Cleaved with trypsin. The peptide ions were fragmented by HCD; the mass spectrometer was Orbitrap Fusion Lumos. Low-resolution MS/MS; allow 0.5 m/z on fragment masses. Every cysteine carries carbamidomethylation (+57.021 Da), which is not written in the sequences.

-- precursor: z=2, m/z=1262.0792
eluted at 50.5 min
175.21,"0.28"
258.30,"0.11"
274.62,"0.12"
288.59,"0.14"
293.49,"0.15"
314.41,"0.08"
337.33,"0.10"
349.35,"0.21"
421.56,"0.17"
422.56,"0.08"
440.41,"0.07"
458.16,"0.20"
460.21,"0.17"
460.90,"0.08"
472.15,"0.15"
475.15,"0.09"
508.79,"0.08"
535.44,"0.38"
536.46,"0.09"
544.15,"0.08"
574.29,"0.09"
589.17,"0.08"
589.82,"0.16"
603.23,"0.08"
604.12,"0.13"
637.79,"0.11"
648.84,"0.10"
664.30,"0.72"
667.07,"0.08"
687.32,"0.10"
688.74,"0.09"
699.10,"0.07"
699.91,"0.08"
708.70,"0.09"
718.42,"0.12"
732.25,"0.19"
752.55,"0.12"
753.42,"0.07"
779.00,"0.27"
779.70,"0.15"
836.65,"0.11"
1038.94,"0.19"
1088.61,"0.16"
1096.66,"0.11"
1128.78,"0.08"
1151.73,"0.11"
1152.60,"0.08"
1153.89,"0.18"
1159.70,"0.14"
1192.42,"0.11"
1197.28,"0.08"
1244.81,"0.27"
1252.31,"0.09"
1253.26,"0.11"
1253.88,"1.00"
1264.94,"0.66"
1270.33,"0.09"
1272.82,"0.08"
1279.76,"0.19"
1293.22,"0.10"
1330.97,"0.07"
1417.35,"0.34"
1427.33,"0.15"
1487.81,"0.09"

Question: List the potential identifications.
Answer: MSIQEYELIHQDKEDESCLR (prob. 0.99)

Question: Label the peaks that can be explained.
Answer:
y(5)	664.30
y(4)	535.44
y(1)	175.21
b(10)	1244.81
y(10)	1279.76
b(4)	460.21
y(6)	779.70
y(2)	288.59
b(6)	752.55
p-18(2+)	1253.26
y(9)	1151.73
y(17)(2+)	1096.66
y(4) iso1	536.46
b(12)	1487.81
y(9) iso1	1152.60
b(3)-18	314.41
y(11)-18(2+)	699.91
b(6) iso1	753.42

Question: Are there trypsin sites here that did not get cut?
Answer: 1 altogether: after K13.